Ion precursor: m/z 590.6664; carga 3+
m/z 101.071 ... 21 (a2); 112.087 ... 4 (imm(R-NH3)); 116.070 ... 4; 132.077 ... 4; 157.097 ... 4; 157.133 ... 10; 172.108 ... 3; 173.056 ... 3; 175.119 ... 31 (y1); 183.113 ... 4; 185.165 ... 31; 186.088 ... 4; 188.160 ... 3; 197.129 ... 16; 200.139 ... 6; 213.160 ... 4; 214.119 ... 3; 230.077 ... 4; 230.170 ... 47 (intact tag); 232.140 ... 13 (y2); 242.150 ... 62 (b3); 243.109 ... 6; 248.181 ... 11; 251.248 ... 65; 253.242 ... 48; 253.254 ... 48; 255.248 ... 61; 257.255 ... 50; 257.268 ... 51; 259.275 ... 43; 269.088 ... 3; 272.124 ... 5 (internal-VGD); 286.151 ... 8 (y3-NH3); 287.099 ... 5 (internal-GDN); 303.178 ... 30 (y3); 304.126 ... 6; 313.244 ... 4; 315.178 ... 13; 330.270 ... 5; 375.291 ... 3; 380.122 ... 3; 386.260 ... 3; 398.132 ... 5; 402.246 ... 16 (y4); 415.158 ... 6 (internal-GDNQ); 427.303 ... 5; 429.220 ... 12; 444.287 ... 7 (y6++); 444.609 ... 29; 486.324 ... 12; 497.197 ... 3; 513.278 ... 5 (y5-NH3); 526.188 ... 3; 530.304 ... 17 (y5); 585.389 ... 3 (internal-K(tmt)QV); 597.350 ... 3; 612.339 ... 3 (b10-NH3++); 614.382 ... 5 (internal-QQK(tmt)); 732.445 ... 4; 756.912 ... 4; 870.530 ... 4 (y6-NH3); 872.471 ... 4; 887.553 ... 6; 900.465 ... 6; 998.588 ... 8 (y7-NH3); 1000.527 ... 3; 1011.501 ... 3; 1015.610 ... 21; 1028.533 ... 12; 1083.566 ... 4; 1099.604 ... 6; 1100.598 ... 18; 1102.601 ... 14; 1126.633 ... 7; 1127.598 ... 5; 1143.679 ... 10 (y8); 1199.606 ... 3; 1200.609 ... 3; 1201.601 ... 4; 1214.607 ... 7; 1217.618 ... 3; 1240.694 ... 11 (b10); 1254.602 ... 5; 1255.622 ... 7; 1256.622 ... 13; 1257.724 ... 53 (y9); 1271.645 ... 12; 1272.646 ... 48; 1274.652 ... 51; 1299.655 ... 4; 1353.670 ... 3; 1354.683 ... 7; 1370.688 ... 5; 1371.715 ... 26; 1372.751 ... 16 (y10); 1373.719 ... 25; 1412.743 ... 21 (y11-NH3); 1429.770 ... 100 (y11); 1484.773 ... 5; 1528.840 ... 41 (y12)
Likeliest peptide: GALVGDNQQK(tmt)QVAGR (confidence 0.99)
Chemical formula: C71[13C]4H129N24[15N]O24
Calculated monoisotopic mass: 1768.9747 Da
Precursor error: +1.5 ppm
Share of listed intensity explained: 37%
Backbone bonds with an ion: 11 of 14
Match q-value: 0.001
Observed mass: 1768.977 Da

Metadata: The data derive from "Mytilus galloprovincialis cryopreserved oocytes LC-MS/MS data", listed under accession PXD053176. The sample under study is from Mytilus galloprovincialis. Recorded for this sample: material: oocytes; multiplexed conditions: seawater control, DMSO 1.5 M, ethylene glycol 1.5 M, each cryoprotectant with flash freezing or monitored slow freezing; fraction: 8. Protease for the digest: trypsin. Note that the instrument was LTQ Orbitrap Elite.